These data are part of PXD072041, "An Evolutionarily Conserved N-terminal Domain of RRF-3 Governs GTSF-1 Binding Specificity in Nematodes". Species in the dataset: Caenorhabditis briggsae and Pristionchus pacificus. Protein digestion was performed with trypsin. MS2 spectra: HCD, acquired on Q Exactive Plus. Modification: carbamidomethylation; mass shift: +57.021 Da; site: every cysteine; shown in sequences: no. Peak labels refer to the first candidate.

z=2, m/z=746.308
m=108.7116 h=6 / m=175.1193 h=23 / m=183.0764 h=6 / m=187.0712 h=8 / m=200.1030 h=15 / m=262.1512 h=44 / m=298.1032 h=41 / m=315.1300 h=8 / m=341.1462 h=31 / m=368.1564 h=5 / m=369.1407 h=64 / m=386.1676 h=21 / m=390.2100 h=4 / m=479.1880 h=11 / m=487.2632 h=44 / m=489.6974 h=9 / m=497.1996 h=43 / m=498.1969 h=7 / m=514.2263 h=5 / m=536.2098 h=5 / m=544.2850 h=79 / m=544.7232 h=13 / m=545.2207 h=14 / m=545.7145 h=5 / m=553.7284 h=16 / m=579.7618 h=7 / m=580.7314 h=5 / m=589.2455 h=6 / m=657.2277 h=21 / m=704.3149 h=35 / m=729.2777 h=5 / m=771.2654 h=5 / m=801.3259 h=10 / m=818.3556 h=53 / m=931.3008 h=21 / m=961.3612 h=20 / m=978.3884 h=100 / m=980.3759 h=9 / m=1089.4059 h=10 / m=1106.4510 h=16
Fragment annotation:
mz,ion
175.12,y1+
183.08,b2-NH3+
187.07,internal AD
200.10,b2+
262.15,y2+
298.10,b3-NH3+
315.13,b3+
368.16,b4-H2O+
369.14,b4-NH3+
386.17,b4+
390.21,y3+
487.26,y4+
489.70,y8++
497.20,b5-NH3+
514.23,b5+
544.29,y5+
544.72,y9-H2O++
545.22,y9-H2O++ iso1
553.73,y9++
580.73,y10-NH3++
589.25,y10++
657.23,b6-NH3+
704.31,y6+
801.33,y7-NH3+
818.36,y7+
931.30,b8-NH3+
961.36,y8-NH3+
978.39,y8+
1106.45,y9+
Peptide call: QADAQCNCGPQSR
Reliability: 99%
Close rivals: none close
Formula: C55H90N22O23S2 | Monoisotopic mass: 1490.5991 Da | Share of listed intensity explained: 88% | Bonds covered: 11 of 12 | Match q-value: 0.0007 | Precursor neutral mass: 1490.601 Da | Order taken from the database: Q1-A2